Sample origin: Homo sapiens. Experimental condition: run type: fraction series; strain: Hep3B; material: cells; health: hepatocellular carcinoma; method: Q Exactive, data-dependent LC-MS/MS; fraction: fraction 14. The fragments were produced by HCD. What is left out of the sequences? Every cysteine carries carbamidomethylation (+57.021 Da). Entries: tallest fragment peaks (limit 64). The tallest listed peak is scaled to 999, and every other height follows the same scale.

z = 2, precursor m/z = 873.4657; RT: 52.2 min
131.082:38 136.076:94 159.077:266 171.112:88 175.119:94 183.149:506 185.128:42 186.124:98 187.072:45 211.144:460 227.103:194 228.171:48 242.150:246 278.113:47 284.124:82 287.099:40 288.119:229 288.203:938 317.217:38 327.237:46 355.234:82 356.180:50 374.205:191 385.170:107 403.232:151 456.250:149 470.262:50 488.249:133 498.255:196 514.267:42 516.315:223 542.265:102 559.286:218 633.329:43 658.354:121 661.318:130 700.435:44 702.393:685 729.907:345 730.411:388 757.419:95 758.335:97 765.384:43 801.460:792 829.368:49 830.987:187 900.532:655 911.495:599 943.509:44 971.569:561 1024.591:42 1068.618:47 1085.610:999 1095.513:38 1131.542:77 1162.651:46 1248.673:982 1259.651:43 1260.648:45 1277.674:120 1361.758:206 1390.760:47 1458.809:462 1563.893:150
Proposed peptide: TGEPLYNAVVWLDLR
Chance of being right: 99%
Modifications: none; Error: +1.2 ppm; Explained intensity: 80%; Backbone bonds with an ion: 13 of 14; Residues the ladder does not order: T1-G2
Peaks accounted for:
* 175.119 = y1
* 288.203 = y2
* 403.232 = y3
* 516.315 = y4
* 702.393 = y5
* 801.460 = y6
* 900.532 = y7
* 971.569 = y8
* 1085.610 = y9
* 1248.673 = y10
* 1361.758 = y11
* 1458.809 = y12
* 729.907 = y12^2
* 159.077 = b2
* 288.119 = b3
* 385.170 = b4
* 498.255 = b5
* 661.318 = b6
* 758.335 = b7-NH3
* 829.368 = b8-NH3
* 131.082 = a2
* 470.262 = a5
* 171.112 = internal-AV
* 183.149 = internal-PL-CO
* 187.072 = internal-GE
* 211.144 = internal-PL
* 227.103 = internal-EP
* 278.113 = internal-YN
* 284.124 = internal-GEP
* 374.205 = internal-PLY
* 488.249 = internal-PLYN
* 514.267 = internal-VWLD
* 559.286 = internal-PLYNA
* 658.354 = internal-PLYNAV
* 136.076 = immonium Y
* 730.411 = y12^2 iso1